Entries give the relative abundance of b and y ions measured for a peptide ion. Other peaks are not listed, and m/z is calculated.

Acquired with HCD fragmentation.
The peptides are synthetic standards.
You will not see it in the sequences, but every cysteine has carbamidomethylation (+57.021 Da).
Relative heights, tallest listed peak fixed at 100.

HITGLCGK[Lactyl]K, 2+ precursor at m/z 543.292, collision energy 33
m/z: 147.113 Int.: 16 "y1"
m/z: 251.150 Int.: 100 "b2"
m/z: 347.229 Int.: 20 "y2"
m/z: 352.198 Int.: 6 "b3"
m/z: 404.250 Int.: 26 "y3"
m/z: 409.219 Int.: 3 "b4"
m/z: 522.303 Int.: 7 "b5"
m/z: 734.387 Int.: 6 "y6"
m/z: 739.356 Int.: 5 "b7"

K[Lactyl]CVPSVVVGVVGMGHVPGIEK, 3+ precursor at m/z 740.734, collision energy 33
m/z: 147.113 Int.: 30 "y1"
m/z: 272.160 Int.: 5 "y5++"
m/z: 276.155 Int.: 16 "y2"
m/z: 446.261 Int.: 7 "y4"
m/z: 499.771 Int.: 8 "b9++"
m/z: 543.314 Int.: 100 "y5"
m/z: 640.345 Int.: 7 "y13++"
m/z: 642.382 Int.: 10 "y6"
m/z: 779.441 Int.: 8 "y7"
m/z: 836.462 Int.: 21 "y8"
m/z: 880.990 Int.: 9 "y18++"
m/z: 967.503 Int.: 6 "y9"
m/z: 1024.524 Int.: 26 "y10"
m/z: 1123.593 Int.: 21 "y11"
m/z: 1279.683 Int.: 18 "y13"
m/z: 1378.751 Int.: 12 "y14"

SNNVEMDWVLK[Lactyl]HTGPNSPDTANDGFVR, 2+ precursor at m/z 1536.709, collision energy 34
m/z: 175.119 Int.: 21 "y1"
m/z: 202.082 Int.: 12 "b2"
m/z: 316.125 Int.: 13 "b3"
m/z: 415.194 Int.: 14 "b4"
m/z: 478.277 Int.: 100 "y4"
m/z: 544.236 Int.: 12 "b5"
m/z: 707.347 Int.: 9 "y6"
m/z: 790.304 Int.: 10 "b7"
m/z: 879.432 Int.: 49 "y8"
m/z: 976.383 Int.: 13 "b8"
m/z: 1075.451 Int.: 7 "b9"
m/z: 1091.512 Int.: 23 "y10"
m/z: 1178.544 Int.: 10 "y11"
m/z: 1389.639 Int.: 25 "y13"
m/z: 1446.661 Int.: 40 "y14"
m/z: 1525.710 Int.: 12 "b12"
m/z: 1547.708 Int.: 32 "y15"
m/z: 1684.767 Int.: 31 "y16"
m/z: 1884.883 Int.: 9 "y17"